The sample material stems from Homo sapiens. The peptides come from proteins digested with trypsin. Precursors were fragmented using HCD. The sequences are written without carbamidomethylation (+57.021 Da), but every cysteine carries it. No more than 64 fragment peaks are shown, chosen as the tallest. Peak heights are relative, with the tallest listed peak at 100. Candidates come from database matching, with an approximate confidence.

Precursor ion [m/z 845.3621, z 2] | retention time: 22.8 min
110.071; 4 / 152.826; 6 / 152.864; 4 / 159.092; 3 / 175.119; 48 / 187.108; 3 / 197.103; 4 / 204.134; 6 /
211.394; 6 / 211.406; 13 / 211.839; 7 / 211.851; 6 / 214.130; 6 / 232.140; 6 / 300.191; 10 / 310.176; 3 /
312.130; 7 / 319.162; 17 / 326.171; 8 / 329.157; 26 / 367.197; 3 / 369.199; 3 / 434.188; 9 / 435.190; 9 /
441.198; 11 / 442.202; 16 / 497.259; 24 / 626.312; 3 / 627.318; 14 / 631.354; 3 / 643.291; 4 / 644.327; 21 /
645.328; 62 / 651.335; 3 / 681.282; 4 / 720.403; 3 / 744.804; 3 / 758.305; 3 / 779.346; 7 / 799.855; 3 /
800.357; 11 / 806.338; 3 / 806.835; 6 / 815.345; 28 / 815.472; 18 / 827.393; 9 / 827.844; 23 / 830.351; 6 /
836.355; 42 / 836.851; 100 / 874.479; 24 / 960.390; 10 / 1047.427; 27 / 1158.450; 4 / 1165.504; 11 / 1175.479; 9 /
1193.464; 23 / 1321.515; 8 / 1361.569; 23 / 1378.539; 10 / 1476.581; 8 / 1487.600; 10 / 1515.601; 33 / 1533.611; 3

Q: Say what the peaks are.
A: prec-NH3++ (836.851), y1+ (175.119), prec-H2O++ (836.355), b13+ (1515.601), y9+ (1047.427), b3+ (329.157), y4+ (497.259), y11+ (1361.569), b10+ (1193.464), y7+ (800.357), a13+ (1487.600), b12+ (1378.539), y8+ (960.390), y10+ (1175.479), b11+ (1321.515), y12+ (1476.581), b3-NH3+ (312.130), b2+ (214.130), b5+ (643.291), y11++ (681.282), y10-NH3+ (1158.450), b2-NH3+ (197.103), imm H (110.071), y5+ (626.312), y3+ (369.199), imm W (159.092), b13++ (758.305)

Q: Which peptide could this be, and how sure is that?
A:
1. GRDWQSCSSEQGHR | confident

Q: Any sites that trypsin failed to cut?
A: The peptide has 1, after R2.

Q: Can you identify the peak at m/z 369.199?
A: m/z 369.199 is due to y3+, that is, the last 3 residues (GHR), charge 1+.

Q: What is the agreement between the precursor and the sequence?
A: The mass error is +1.4 ppm, as the calculated m/z is 845.3610.